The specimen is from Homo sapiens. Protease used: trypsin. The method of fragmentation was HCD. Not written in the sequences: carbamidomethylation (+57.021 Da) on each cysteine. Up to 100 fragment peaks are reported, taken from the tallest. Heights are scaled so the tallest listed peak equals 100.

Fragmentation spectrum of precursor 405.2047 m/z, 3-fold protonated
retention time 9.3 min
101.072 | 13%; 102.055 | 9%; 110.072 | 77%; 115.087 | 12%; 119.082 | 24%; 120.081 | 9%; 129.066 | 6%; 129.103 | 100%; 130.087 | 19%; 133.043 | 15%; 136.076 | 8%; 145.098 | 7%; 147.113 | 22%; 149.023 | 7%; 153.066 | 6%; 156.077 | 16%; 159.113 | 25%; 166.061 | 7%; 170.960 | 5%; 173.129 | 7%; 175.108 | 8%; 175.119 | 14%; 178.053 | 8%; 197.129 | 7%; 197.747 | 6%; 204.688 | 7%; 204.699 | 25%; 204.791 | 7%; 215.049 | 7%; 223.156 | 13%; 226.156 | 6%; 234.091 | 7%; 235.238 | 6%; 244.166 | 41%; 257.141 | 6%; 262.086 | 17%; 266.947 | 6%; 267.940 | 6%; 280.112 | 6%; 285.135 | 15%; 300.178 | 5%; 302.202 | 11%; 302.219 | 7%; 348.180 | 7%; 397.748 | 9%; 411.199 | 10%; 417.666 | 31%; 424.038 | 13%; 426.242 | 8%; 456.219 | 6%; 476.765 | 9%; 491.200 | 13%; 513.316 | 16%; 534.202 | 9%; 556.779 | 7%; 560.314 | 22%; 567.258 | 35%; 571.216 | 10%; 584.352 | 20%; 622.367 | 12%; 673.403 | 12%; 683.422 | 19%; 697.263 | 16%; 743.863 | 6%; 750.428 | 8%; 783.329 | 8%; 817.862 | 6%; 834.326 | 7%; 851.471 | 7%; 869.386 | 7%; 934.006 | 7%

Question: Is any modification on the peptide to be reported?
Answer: Nope.

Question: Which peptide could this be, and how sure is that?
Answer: TCTTQHQLPK [confident, 99%]

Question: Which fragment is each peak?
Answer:
imm Q: 101.072
imm H: 110.072
y1-H2O: 129.103
y1-NH3: 130.087
imm C(cam): 133.043
y1: 147.113
y2-H2O: 226.156
a2: 234.091
y2: 244.166
b2: 262.086
y7^2+: 426.242
y8^2+: 476.765
y9^2+: 556.779
y5: 622.367
y6: 750.428
y7: 851.471

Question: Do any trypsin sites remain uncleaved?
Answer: No missed sites.